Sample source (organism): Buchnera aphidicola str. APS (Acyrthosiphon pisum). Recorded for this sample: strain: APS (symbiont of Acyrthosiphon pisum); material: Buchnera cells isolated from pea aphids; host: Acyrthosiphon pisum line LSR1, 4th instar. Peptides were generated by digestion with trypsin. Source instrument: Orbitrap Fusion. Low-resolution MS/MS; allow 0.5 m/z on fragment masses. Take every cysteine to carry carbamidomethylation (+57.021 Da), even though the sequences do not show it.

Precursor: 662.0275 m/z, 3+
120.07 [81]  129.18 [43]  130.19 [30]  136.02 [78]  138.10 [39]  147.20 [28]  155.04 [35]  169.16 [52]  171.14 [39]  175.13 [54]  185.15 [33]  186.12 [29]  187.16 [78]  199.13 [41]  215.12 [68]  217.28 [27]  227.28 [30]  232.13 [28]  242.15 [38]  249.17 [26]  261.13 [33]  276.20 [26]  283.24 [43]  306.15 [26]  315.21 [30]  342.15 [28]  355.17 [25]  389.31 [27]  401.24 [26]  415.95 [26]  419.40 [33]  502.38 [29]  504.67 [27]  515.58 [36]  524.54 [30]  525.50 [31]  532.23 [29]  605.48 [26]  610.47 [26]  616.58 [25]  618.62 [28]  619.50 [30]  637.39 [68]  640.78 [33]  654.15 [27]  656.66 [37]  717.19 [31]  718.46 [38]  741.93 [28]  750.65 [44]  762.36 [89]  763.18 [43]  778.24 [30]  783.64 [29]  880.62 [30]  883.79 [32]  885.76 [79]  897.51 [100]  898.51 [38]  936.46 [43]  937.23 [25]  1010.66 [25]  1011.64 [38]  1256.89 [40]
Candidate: ITGFIQDQAIFLGNYKR
P(correct): 99%
Not ruled out: -
Modifications: none; Formula: C92H142N24O25; Monoisotopic mass: 1983.0578 Da; Share of listed intensity explained: 33%; Bonds covered: 9 of 16
Peak assignments:
imm F	120.07
imm Y	136.02
y1	175.13
a2	187.16
b2	215.12
b4-18	401.24
b5	532.23
y10^2	605.48
y5	637.39
y13^2	783.64
y15^2	885.76
y7	897.51
y7 isotope	898.51
y16^2	936.46
y8	1010.66